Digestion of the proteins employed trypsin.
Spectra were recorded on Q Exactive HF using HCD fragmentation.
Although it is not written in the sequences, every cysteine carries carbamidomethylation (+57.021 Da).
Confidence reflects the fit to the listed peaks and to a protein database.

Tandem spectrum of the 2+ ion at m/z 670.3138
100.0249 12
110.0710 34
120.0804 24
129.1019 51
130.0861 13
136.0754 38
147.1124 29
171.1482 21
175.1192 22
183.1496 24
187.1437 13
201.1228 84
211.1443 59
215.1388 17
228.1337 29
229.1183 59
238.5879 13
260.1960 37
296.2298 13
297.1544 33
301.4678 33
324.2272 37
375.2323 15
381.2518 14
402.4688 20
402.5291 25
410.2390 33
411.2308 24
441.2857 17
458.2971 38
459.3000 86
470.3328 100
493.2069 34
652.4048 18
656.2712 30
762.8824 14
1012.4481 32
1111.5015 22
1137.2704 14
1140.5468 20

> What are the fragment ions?
147.11 (y1); 493.21 (y4); 656.27 (y5); 1012.45 (y8); 1111.50 (y9); 229.12 (b2); 129.10 (y1-H2O); 130.09 (y1-NH3); 201.12 (a2); 136.08 (immonium Y)

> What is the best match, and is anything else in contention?
DIVENIYCGEK (99%)

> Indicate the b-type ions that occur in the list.
b2.

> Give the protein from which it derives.
Thymopoietin isoform alpha (A0A480K8F1), residues 352 to 362 (not unique: other genes encoding it, 5).